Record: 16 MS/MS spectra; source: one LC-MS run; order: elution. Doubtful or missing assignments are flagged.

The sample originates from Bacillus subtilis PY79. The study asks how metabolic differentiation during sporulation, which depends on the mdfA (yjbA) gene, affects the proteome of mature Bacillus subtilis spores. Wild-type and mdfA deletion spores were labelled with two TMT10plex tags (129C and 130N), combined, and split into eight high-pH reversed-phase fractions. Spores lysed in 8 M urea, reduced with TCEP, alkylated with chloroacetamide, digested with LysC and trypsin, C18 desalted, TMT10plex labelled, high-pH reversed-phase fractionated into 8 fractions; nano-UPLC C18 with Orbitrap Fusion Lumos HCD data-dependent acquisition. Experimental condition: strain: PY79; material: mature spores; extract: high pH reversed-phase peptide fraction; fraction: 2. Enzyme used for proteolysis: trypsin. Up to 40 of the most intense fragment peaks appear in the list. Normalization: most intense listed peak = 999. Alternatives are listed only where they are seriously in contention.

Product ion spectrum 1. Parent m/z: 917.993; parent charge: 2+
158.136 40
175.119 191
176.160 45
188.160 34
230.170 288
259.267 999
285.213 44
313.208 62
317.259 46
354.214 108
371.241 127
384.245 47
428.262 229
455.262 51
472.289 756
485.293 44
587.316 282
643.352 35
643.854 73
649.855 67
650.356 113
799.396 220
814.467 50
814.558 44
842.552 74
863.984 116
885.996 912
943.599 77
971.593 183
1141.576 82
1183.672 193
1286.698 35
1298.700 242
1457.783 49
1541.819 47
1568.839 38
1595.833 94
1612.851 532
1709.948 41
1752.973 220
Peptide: [+229.1629]-M[+15.9949]ATK[+229.1629]EPDDTPVR at M+1
Confidence: 99%
Protein match: DEAD-box ATP-dependent RNA helicase CshA (cshA, P96614) | Stretches of unproven order: A2-T3, K4-E5, P6-D7, P10-V11
Assignments: 175.119 = y_1, 230.170 = cleaved tag, 354.214 = y_3-NH3, 371.241 = y_3, 384.245 = b_2-CH4SO, 455.262 = y_4-NH3, 472.289 = y_4, 485.293 = b_3-CH4SO, 587.316 = y_5, 643.352 = y_9++, 643.854 = y_9++ M+1, 799.396 = y_7, 842.552 = b_4-CH4SO, 971.593 = b_5-CH4SO, 1183.672 = b_7-CH4SO, 1298.700 = b_8-CH4SO, 1457.783 = y_11

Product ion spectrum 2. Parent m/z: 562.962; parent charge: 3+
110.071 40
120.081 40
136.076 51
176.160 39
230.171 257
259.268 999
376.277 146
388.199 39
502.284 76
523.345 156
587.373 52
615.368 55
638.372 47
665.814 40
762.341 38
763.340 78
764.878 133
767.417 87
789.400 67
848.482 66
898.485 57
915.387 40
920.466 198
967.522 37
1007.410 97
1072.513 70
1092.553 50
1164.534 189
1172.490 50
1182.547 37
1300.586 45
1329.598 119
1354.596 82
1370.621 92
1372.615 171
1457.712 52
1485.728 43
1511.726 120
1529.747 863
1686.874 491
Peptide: [+229.1629]-TGNLPADEDFK[+229.1629] with a sodium ion in place of a proton (+21.982 Da) (unlocalised)
Confidence: 90%
Protein match: ATP synthase subunit alpha (atpA, P37808)
Assignments: 120.081 = imm F, 230.171 = cleaved tag, 376.277 = y_1, 502.284 = b_3, 523.345 = y_2, 587.373 = a_4, 615.368 = b_4, 638.372 = y_3, 767.417 = y_4, 920.466 = b_7, 1072.513 = y_7, 1164.534 = b_9, 1686.874 = precursor

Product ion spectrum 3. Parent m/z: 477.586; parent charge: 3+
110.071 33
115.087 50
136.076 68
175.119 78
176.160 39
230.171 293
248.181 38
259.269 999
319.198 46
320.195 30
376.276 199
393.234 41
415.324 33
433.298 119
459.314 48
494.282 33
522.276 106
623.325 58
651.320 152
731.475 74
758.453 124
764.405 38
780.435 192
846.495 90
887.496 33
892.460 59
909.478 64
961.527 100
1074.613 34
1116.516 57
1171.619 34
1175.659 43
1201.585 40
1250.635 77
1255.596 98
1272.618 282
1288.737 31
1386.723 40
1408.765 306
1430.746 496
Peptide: none found

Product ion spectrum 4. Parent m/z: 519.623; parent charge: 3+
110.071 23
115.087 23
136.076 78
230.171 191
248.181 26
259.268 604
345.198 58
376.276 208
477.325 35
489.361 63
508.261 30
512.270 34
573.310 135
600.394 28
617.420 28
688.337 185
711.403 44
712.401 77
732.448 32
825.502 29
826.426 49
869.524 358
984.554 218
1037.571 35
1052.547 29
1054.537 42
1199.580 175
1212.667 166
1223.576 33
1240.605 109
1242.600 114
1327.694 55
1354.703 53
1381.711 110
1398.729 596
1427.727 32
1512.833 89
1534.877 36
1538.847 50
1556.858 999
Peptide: unidentified

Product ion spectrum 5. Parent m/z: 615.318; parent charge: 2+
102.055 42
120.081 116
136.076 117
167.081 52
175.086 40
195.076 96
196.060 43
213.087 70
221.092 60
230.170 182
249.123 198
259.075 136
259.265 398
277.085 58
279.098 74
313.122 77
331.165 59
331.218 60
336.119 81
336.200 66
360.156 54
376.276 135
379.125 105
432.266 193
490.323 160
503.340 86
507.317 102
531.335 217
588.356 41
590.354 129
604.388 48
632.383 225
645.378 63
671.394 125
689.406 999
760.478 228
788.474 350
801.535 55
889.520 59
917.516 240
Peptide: [+229.1629]-TTVTGVEM[+15.9949]F
Confidence: 99%
Protein match: Elongation factor Tu (tuf, P33166) | Stretches of unproven order: M8-F9
Assignments: 102.055 = imm E, 120.081 = imm F, 230.170 = cleaved tag, 249.123 = y_2-CH4SO, 259.075 = int(EM[+15.9949]-H2O), 277.085 = int(EM[+15.9949]), 313.122 = y_2, 331.218 = b_1, 432.266 = b_2, 503.340 = a_3, 531.335 = b_3, 604.388 = a_4, 632.383 = b_4, 671.394 = b_5-H2O, 689.406 = b_5, 760.478 = a_6, 788.474 = b_6, 889.520 = a_7, 917.516 = b_7

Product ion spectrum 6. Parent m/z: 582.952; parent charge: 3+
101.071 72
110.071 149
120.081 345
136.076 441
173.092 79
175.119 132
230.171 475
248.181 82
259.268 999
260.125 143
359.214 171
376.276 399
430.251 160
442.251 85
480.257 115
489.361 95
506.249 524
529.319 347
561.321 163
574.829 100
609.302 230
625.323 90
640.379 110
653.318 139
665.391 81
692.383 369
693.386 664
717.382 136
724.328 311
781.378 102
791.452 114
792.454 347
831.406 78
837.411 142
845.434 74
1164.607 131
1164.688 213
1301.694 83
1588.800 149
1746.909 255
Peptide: [+229.1629]-EM[+15.9949]FQQIDETFGR at M+1
Confidence: 99%
Protein match: Enoyl-[acyl-carrier-protein] reductase [NADPH] FabL (fabL, P71079) | Stretches of unproven order: T9-G11
Assignments: 101.071 = imm Q, 120.081 = imm F, 175.119 = y_1, 230.171 = cleaved tag, 359.214 = b_1, 442.251 = b_2-CH4SO, 480.257 = y_4, 506.249 = b_2, 609.302 = y_5, 625.323 = a_3, 653.318 = b_3, 717.382 = b_4-CH4SO, 724.328 = y_6, 781.378 = b_4, 837.411 = y_7, 845.434 = b_5-CH4SO

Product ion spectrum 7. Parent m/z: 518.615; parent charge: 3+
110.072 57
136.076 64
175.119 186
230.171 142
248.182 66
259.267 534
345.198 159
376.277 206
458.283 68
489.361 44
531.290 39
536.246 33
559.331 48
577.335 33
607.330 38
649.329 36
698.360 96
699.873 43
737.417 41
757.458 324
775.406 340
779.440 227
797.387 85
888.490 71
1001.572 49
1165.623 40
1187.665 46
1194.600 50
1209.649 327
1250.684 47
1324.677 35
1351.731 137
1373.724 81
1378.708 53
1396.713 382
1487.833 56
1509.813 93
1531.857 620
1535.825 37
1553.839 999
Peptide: [+229.1629]-DLTTDLIINER and a sodium ion in place of a proton (+21.982 Da), position not fixed by the fragments
Confidence: 90%
Protein match: Large ribosomal subunit protein bL17 (rplQ, P20277)
Assignments: 175.119 = y_1, 230.171 = cleaved tag, 345.198 = b_1, 458.283 = b_2, 531.290 = y_4, 559.331 = b_3, 757.458 = y_6, 797.387 = b_5, 1209.649 = y_10, 1250.684 = b_9, 1553.839 = precursor

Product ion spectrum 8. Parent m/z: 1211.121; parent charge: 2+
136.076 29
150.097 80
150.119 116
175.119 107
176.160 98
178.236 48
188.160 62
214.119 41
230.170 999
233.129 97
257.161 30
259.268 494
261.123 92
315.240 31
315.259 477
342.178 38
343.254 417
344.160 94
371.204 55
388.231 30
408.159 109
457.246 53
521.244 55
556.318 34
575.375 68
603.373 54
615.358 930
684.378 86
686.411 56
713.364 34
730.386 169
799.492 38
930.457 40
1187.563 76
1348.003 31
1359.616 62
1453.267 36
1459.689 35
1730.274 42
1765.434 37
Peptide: [+229.1629]-IPYM[+15.9949]LVVGDQEAEN[+0.9840]GAVNVR at M+1
Confidence: 80%
Assignments: 136.076 = imm Y, 175.119 = y_1, 214.119 = int(VN), 230.170 = cleaved tag, 233.129 = int(PY-CO), 257.161 = y_2-NH3, 261.123 = int(PY), 315.259 = a_1, 342.178 = int(GAVN), 343.254 = b_1, 371.204 = y_3-NH3, 388.231 = y_3, 408.159 = int(PYM[+15.9949]), 521.244 = int(PYM[+15.9949]L), 575.375 = a_3, 603.373 = b_3, 615.358 = y_6, 686.411 = b_4-CH4SO, 713.364 = y_7-NH3, 730.386 = y_7, 799.492 = b_5-CH4SO, 930.457 = y_9, 1187.563 = y_11, 1359.616 = y_13

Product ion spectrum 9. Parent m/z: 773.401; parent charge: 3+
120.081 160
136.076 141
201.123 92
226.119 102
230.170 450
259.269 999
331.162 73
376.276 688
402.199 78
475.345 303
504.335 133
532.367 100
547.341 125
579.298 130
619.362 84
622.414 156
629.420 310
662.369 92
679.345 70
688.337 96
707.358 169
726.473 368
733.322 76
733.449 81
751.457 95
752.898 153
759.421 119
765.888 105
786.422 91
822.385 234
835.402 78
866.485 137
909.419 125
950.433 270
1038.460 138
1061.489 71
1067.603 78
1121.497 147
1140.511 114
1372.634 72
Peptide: [+229.1629]-YGEQN[+0.9840]SETISLDEFVK[+229.1629]
Confidence: 99%
Protein match: Threonine--tRNA ligase 1 (thrS, P18255) | Stretches of unproven order: Y1-E3, T8-L11
Assignments: 120.081 = imm F, 136.076 = imm Y, 230.170 = cleaved tag, 376.276 = y_1, 475.345 = y_2, 579.298 = b_3, 622.414 = y_3, 707.358 = b_4, 733.449 = y_4-H2O, 751.457 = y_4, 822.385 = b_5, 866.485 = y_5, 909.419 = b_6, 1038.460 = b_7, 1121.497 = b_8-H2O

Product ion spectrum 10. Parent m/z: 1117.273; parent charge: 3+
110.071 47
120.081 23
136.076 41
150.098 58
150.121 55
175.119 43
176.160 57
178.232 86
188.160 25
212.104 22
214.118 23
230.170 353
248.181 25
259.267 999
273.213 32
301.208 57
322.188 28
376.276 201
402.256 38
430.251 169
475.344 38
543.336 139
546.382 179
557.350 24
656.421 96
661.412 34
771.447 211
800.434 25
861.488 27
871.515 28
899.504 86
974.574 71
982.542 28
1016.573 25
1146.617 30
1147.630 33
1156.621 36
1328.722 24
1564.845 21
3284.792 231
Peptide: [+229.1629]-AELLDQM[+15.9949]AAEGIEVEK[+229.1629]GDLAEDAVK[+229.1629] at M+2
Confidence: 99%
Protein match: Probable ribosomal RNA small subunit methyltransferase B (rsmB, P94464) | Stretches of unproven order: M7-K16, G17-D18, A20-E21
Assignments: 230.170 = cleaved tag, 273.213 = a_1, 301.208 = b_1, 376.276 = y_1, 402.256 = a_2, 430.251 = b_2, 475.344 = y_2, 543.336 = b_3, 546.382 = y_3, 656.421 = b_4, 661.412 = y_4, 771.447 = b_5, 861.488 = y_6, 871.515 = a_6, 899.504 = b_6, 974.574 = y_7, 982.542 = b_7-CH4SO, 1146.617 = y_9, 1147.630 = y_9 M+1

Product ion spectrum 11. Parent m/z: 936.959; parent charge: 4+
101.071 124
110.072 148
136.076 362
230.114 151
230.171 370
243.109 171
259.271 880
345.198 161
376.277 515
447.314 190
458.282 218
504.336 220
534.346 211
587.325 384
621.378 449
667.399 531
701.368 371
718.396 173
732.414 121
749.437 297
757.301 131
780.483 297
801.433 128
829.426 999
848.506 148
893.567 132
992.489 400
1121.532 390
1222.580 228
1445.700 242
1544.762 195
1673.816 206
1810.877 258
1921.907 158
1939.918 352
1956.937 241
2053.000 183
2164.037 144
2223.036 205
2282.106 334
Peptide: [+229.1629]-DIENQYETQITQIEHEVSSSGQEVQSSAK[+229.1629] plus a sodium ion in place of a proton (+21.982 Da), site not determined
Confidence: 90%
Protein match: Keratin, type I cytoskeletal 9 (KRT9, P35527)
Assignments: 101.071 = imm Q, 110.072 = imm H, 136.076 = imm Y, 230.114 = int(TQ), 230.171 = cleaved tag, 243.109 = int(NQ), 345.198 = b_1, 376.277 = y_1, 447.314 = y_2, 458.282 = b_2, 534.346 = y_3, 587.325 = b_3, 621.378 = y_4, 701.368 = b_4, 732.414 = y_5-NH3, 749.437 = y_5, 801.433 = a_5, 829.426 = b_5, 848.506 = y_6, 992.489 = b_6, 1121.532 = b_7, 1222.580 = b_8, 1445.700 = y_12, 1544.762 = y_13, 1673.816 = y_14, 1810.877 = y_15, 1921.907 = y_16-H2O, 1939.918 = y_16, 2053.000 = y_17, 2164.037 = y_18-NH3, 2282.106 = y_19

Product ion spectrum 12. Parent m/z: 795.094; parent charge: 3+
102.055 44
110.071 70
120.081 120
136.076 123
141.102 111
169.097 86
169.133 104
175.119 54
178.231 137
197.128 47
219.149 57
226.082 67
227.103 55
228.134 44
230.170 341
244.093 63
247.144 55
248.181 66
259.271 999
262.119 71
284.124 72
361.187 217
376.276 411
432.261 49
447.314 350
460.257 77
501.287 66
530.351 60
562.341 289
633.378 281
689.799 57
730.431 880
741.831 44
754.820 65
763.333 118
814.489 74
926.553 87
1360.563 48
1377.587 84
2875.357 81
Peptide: VFNVLGENIDLNEPVPADAK[+229.1629]
Confidence: 90%
Protein match: ATP synthase subunit beta (atpD, P37809) | Stretches of unproven order: V1-F2, L5-E13, P14-V15
Assignments: 102.055 = imm E, 120.081 = imm F, 141.102 = int(PA-CO), 169.097 = int(PA), 169.133 = int(PV-CO), 197.128 = int(PV), 219.149 = a_2, 226.082 = int(EN-H2O), 227.103 = int(EP), 228.134 = int(NI), 230.170 = cleaved tag, 244.093 = int(EN), 247.144 = b_2, 262.119 = int(FN), 284.124 = int(PAD), 361.187 = b_3, 376.276 = y_1, 432.261 = a_4, 447.314 = y_2, 460.257 = b_4, 562.341 = y_3, 633.378 = y_4, 730.431 = y_5, 926.553 = y_7

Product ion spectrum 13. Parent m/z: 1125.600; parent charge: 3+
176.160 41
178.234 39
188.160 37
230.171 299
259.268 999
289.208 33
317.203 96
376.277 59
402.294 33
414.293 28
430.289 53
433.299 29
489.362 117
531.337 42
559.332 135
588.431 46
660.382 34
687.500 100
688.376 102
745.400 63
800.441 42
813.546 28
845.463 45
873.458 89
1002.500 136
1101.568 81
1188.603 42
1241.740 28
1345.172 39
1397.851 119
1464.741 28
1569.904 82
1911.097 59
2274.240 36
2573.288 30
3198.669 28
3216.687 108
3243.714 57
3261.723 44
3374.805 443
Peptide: [+229.1629]-SLEEGQEVSFEIVEGN[+0.9840]RGPQASNVVK[+229.1629]L
Confidence: 95%
Protein match: Cold shock protein CspD (cspD, P51777) | Stretches of unproven order: F10-E11, I12-E14, G15-N16, G18-N23
Assignments: 230.171 = cleaved tag, 289.208 = a_1, 317.203 = b_1, 402.294 = a_2, 430.289 = b_2, 489.362 = y_2, 531.337 = a_3, 559.332 = b_3, 588.431 = y_3, 660.382 = a_4, 687.500 = y_4, 688.376 = b_4, 745.400 = b_5, 845.463 = a_6, 873.458 = b_6, 1002.500 = b_7, 1101.568 = b_8, 1188.603 = b_9, 1241.740 = y_10, 1397.851 = y_11, 1464.741 = y_25-NH3++, 1569.904 = y_13, 1911.097 = y_16, 2274.240 = y_19, 3243.714 = b_26, 3374.805 = precursor

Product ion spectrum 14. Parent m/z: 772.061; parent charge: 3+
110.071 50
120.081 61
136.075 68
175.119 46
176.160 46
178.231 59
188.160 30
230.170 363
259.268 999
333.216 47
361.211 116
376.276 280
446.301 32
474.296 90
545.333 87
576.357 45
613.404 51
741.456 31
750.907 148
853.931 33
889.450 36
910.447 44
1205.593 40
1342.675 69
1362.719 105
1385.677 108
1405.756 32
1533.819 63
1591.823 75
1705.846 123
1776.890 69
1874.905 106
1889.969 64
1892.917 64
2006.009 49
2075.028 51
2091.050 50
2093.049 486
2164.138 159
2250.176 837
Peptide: [+229.1629]-MIAPVLEELDQEM[+15.9949]GDK[+229.1629] with a sodium ion in place of a proton (+21.982 Da); the site is not settled
Confidence: 40%
Assignments: 230.170 = cleaved tag, 333.216 = a_1, 361.211 = b_1, 376.276 = y_1, 446.301 = a_2, 474.296 = b_2, 545.333 = b_3, 741.456 = b_5, 1362.719 = b_10, 1705.846 = y_13-CH4SO, 1776.890 = y_14-CH4SO, 1874.905 = b_15-CH4SO, 1889.969 = y_15-CH4SO

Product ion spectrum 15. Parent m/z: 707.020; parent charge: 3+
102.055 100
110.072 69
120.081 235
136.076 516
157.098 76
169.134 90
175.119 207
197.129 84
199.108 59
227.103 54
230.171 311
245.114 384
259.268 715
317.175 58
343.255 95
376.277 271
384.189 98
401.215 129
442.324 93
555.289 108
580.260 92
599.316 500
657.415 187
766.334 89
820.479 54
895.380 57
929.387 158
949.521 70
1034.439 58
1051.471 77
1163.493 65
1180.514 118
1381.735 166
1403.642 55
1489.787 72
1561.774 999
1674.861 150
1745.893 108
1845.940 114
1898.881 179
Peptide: [+229.1629]-IVSQYEQIYADLAEPE with a sodium ion in place of a proton (+21.982 Da); the site is not settled
Confidence: 90%
Protein match: N-acetyl-alpha-D-glucosaminyl L-malate synthase (bshA, P42982)
Assignments: 102.055 = imm E, 136.076 = imm Y, 227.103 = y_2-H2O, 230.171 = cleaved tag, 245.114 = y_2, 343.255 = b_1, 442.324 = b_2, 657.415 = b_4, 820.479 = b_5, 929.387 = y_8, 949.521 = b_6, 1561.774 = b_11, 1674.861 = b_12, 1745.893 = b_13

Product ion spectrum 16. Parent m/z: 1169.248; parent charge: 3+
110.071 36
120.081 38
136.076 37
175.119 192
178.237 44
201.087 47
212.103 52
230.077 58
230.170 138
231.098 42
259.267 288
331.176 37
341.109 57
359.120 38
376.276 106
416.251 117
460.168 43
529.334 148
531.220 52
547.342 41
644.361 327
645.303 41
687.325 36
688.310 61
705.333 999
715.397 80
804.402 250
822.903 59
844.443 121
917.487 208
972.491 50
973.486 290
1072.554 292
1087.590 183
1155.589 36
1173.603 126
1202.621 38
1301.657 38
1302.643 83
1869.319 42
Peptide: [+229.1629]-WIN[+0.9840]AEEVTENN[+0.9840]IAELTSGTDGIIVPGGFGDR
Confidence: 45%
Other candidates: [+229.1629]-WIN[+0.9840]AEEVTEN[+0.9840]NIAELTSGTDGIIVPGGFGDR (prob. 40%); [+229.1629]-WIN[+0.9840]AEEVTENNIAELTSGTDGIIVPGGFGDR at M+1 (prob. 15%)
Protein match: CTP synthase (pyrG, P13242)
Assignments for the first candidate: 120.081 = imm F, 175.119 = y_1, 201.087 = int(AE), 212.103 = int(PGG), 230.077 = int(NN[+0.9840]), 230.170 = cleaved tag, 231.098 = int(TE), 341.109 = int(ENN[+0.9840]-H2O), 359.120 = int(ENN[+0.9840]), 416.251 = b_1, 460.168 = int(TENN[+0.9840]), 529.334 = b_2, 531.220 = int(PGGFGD), 644.361 = b_3, 687.325 = y_7-H2O, 688.310 = y_7-NH3, 705.333 = y_7, 715.397 = b_4, 804.402 = y_8, 844.443 = b_5, 917.487 = y_9, 973.486 = b_6, 1072.554 = b_7, 1087.590 = y_11, 1155.589 = b_8-H2O, 1173.603 = b_8, 1202.621 = y_12, 1302.643 = b_9